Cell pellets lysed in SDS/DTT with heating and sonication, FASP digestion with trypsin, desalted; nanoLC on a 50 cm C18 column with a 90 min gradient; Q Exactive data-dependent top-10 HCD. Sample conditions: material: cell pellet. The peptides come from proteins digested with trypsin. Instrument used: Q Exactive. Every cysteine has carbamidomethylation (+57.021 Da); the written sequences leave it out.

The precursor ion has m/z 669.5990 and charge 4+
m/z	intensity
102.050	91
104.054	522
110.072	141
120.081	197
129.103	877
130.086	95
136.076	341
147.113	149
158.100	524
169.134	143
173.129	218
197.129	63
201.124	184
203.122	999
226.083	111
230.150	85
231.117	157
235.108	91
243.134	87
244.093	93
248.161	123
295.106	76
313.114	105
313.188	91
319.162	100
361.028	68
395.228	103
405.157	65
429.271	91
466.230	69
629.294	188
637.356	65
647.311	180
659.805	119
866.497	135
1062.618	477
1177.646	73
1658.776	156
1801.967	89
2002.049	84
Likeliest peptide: MVENSLEAYGYKLDPVTKEIFTK
Confidence: probable, 90%
Next best: none close
Modified residues: none | Theoretical neutral mass: 2674.3564 Da | Mass error: +3.9 ppm | Backbone bonds with an ion: 10 of 22 | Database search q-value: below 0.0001 | Measured neutral mass: 2674.367 Da | Residues the ladder does not order: M1-V2, E3-L6, E7-A8, Y9-L13, P15-V16, T17-K18, E19-I20
Fragment matches:
  203.122 a2
  129.103 y1-18
  104.054 imm M
  1062.618 y9
  136.076 imm Y
  173.129 int SL-28
  120.081 imm F
  201.124 int SL
  231.117 b2
  147.113 y1
  169.134 int PV-28
  866.497 y7
  248.161 y2
  226.083 int EN-18
  395.228 y3
  130.086 y1-17
  244.093 int EN
  235.108 int AY
  1801.967 y15
  243.134 int LE
  230.150 y2-18
  2002.049 y17
  1177.646 y10
  637.356 y5
  197.129 int PV